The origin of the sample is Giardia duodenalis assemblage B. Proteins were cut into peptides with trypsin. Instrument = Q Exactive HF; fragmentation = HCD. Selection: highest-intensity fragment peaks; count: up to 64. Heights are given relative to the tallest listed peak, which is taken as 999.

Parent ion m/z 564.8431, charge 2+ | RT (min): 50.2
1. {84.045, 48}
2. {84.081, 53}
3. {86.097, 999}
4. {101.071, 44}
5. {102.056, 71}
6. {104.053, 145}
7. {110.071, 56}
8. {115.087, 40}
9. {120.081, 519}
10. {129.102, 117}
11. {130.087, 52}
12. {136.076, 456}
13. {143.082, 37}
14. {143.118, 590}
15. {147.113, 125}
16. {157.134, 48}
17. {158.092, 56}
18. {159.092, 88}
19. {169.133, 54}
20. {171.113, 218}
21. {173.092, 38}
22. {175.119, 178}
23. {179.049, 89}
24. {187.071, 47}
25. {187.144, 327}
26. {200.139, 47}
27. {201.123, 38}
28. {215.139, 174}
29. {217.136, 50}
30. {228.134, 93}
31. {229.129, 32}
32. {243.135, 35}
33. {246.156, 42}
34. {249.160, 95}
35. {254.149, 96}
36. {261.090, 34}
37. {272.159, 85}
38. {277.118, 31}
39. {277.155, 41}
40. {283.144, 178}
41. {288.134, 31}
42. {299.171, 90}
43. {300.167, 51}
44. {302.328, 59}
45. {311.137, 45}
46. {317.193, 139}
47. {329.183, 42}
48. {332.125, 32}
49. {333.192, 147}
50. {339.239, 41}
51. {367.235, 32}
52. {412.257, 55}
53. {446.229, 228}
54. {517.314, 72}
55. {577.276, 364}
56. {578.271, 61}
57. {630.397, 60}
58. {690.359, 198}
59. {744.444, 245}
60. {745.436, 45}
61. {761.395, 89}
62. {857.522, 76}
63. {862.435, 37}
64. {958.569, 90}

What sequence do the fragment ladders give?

With a charge of 2+, the precursor at m/z 564.8431 amounts to 1127.672 Da as a neutral molecule.

y series, C-terminal residue first, counted from water plus a proton (19.018):
y1 147.113: +128.095 = K
y2 333.192: +186.079 = W
y4 517.314: +184.122 = a gap consistent with A + L/I
y5 630.397: +113.083 = L/I
y6 744.444: +114.047 = N
y7 857.522: +113.078 = L/I
y8 958.569: +101.047 = T
MH+ - last y ion: 170.11 = a gap consistent with A + V, or G + L/I

b series, reading in from the N-terminus, initial value a proton (1.007):
b2 171.113: +170.106 = a gap consistent with A + V, or G + L/I
b3 272.159: +101.046 = T

Reading, N- to C-terminus: <170.106>TLNL<184.122>WK (unresolved stretches are given as masses). Each L may be isoleucine.

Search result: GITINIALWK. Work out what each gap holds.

Gap 170.106 -> GI (170.106)
Gap 184.122 -> AL (184.121)
The peptide's calculated mass is 1127.670 Da.

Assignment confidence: 99%
Ions assigned:
ion	m/z
imm K-17	84.081
imm L/I	86.097
y1-18	129.102
y1-17	130.087
a2	143.118
y1	147.113
imm W	159.092
b2	171.113
b3-18	254.149
b3	272.159
internal NIA	299.171
internal TIN	329.183
y2	333.192
b4-18	367.235
internal INIA	412.257
y4	517.314
y5	630.397
y6	744.444
y7	857.522
y8	958.569